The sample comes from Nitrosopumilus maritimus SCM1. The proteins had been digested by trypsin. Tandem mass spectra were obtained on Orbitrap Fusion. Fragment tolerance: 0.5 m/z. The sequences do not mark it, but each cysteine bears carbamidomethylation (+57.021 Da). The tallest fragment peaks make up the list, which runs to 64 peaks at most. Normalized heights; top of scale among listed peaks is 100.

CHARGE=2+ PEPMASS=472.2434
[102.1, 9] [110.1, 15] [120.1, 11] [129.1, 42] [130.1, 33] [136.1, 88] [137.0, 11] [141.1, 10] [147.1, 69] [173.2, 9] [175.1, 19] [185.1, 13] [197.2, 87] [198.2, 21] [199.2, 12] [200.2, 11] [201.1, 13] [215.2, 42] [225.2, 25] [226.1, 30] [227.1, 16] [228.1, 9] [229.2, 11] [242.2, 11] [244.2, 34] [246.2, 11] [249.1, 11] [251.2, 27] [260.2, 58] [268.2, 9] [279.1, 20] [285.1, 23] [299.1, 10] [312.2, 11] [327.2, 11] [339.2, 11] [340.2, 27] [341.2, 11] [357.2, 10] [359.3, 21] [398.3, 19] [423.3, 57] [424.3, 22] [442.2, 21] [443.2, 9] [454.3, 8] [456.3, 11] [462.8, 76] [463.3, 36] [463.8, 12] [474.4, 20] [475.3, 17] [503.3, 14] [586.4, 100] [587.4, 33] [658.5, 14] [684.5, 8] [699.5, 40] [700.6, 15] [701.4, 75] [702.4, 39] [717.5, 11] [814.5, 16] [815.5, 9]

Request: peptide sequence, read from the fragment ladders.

From precursor m/z 472.2434 and charge 2+, the neutral mass comes to 942.472 Da.

y ions: C-terminus first, starting mass water plus a proton (19.018):
y1 147.1: +128.1 = K/Q
y2 260.2: +113.1 = L/I
y3 423.3: +163.1 = Y
y4 586.4: +163.1 = Y
y5 701.4: +115.0 = D
y6 814.5: +113.1 = L/I
Intact peptide (MH+) less the final y ion: 129.0 = E

The match is ELDYYLK (calculated mass 942.470 Da). The masses do not tell L from I or K from Q, so that choice is not read from the ladders.

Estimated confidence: 0.99
Peak assignments: a1 102.1 | y1-H2O 129.1 | imm Y 136.1 | y1 147.1 | a2 215.2 | b2-H2O 225.2 | y2-H2O 242.2 | y2 260.2 | b3-H2O 340.2 | y3 423.3 | y3 iso1 424.3 | precursor-H2O(2+) 462.8 | b4-H2O 503.3 | y4 586.4 | y4 iso1 587.4 | y5 701.4 | y5 iso1 702.4 | y6 814.5 | y6 iso1 815.5